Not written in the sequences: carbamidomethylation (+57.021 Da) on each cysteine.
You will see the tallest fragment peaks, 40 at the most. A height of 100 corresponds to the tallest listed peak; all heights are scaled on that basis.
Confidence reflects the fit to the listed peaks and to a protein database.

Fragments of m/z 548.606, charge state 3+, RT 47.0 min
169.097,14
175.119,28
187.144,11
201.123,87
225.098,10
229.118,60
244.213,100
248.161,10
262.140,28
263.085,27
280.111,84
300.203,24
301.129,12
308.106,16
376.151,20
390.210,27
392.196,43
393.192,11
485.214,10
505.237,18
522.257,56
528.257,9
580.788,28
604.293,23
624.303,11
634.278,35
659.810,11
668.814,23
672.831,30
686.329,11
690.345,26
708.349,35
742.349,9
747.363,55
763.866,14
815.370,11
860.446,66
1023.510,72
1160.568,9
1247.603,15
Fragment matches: 169.097: int. AP, 175.119: y1, 201.123: a2, 225.098: int. SH, 229.118: b2, 301.129: int. HY, 390.210: y3, 485.214: int. PSHY, 505.237: y4, 580.788: y9²⁺, 624.303: y10²⁺, 634.278: y5, 672.831: y11²⁺, 708.349: y12²⁺, 747.363: y6, 763.866: y13-H2O²⁺, 860.446: y7, 1023.510: y8, 1160.568: y9, 1247.603: y10
Likeliest peptide: VEAPSHYIIEDTNR
Confidence: very strong
Close rivals: none in contention
Mods: none
Theoretical neutral mass: 1642.7951 Da
Backbone bonds with an ion: 11 of 13
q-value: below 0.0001
Protein: TNase-like domain-containing protein (EHI_005150, C4M0A8)
Residues: 194-207
Species: Entamoeba histolytica
Measured neutral mass: 1642.796 Da

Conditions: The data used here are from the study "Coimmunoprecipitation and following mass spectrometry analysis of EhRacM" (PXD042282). The sample analysed here came from Entamoeba histolytica HM-1:IMSS. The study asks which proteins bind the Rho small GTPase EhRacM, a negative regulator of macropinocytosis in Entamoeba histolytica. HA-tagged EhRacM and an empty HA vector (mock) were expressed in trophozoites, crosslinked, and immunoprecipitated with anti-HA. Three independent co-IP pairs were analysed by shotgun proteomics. Recorded for this sample: strain: HM-1:IMSS; material: trophozoites; genotype: empty vector (pEhEx-HA mock); treatment: DSP crosslinking; medium: BIS medium; extract: anti-HA co-immunoprecipitation eluate. The proteins underwent trypsin digestion. The mass spectrometer was Orbitrap Fusion Lumos.